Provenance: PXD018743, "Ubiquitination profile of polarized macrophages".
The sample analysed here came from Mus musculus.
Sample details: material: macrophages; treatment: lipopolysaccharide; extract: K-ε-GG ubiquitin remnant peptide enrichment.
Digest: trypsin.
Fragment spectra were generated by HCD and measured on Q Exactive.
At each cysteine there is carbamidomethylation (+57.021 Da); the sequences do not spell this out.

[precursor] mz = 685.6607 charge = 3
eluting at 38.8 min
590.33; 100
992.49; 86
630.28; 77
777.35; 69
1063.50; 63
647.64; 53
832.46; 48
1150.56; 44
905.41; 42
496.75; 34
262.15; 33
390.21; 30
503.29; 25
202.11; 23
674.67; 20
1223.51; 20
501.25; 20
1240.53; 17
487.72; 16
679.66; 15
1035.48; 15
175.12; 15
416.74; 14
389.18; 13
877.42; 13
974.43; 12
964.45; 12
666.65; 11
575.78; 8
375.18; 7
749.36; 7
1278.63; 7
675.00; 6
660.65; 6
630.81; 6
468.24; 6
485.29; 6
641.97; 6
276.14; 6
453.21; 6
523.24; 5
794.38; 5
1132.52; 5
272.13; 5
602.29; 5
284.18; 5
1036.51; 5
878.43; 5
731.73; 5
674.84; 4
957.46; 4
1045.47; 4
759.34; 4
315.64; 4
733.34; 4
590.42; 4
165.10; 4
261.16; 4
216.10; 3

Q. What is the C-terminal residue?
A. Arginine, i.e. R.

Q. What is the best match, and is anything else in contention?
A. DRTQEFQSACK[GG]SLQSR (secure, 99%)

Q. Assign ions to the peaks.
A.
y5+	590.33
y7+	992.49
b5+	630.28
b6+	777.35
y6+	832.46
y9+	1150.56
b7+	905.41
y7++	496.75
y2+	262.15
y3+	390.21
y4+	503.29
b10+	1223.51
b4+	501.25
b8-H2O++	487.72
parent-H2O+++	679.66
y1+	175.12
y6++	416.74
b6++	389.18
a7+	877.42
b8-H2O+	974.43
y9++	575.78
a6+	749.36
y10+	1278.63
y10-H2O++	630.81
y4-H2O+	485.29
int. FQ	276.14
b7++	453.21
b9-H2O++	523.24
b2+	272.13
a5+	602.29
b9-H2O+	1045.47
b6-H2O+	759.34
b5++	315.64
int. QS	216.10